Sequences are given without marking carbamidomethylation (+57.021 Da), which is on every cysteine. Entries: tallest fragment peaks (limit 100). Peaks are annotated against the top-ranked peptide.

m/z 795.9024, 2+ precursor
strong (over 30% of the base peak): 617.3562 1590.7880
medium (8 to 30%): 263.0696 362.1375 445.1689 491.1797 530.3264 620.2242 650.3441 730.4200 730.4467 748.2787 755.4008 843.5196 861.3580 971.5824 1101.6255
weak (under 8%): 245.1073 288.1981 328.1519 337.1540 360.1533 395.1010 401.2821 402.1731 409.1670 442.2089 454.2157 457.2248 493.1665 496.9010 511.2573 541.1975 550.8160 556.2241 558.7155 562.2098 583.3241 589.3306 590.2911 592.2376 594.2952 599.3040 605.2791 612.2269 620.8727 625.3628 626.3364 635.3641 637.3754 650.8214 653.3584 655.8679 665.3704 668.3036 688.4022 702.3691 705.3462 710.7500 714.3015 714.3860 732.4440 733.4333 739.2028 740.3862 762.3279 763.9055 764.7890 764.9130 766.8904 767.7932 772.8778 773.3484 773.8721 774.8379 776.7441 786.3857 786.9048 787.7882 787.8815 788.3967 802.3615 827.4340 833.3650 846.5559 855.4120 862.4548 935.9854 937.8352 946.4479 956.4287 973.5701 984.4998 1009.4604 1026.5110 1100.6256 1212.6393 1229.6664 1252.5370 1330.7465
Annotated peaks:
288.1981	y2
401.2821	y3
530.3264	y4
617.3562	y5
730.4467	y6
843.5196	y7
971.5824	y8
1100.6256	y9
550.8160	y9(2+)
1229.6664	y10
263.0696	b2
362.1375	b3
491.1797	b4
620.2242	b5
748.2787	b6
861.3580	b7
1212.6393	y10-17
655.8679	y11-18(2+)
556.2241	b5-64
956.4287	b8-18
833.3650	a7
763.9055	precursor-64(2+)
786.9048	precursor-18(2+)
1590.7880	precursor
Best candidate: DM[Oxidation]VEEQLLSEILR
Posterior probability: 0.99
Other candidates: none
Monoisotopic mass: 1589.7971 Da; Share of listed intensity explained: 51%; Bond coverage: 10 of 12; Organism: Akkermansia muciniphila; Precursor neutral mass: 1589.790 Da; Order not fixed by the main ion series: D1-M2, L12-R13

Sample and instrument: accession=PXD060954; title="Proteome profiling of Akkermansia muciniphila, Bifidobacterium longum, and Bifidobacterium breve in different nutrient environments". Sample origin: Akkermansia muciniphila ATCC BAA-835. Experimental condition: strain: ATCC BAA-835; treatment: monoculture; medium: BHI base medium; material: cell pellet; time: 24 h. Protease for the digest: trypsin. Measured on timsTOF Pro.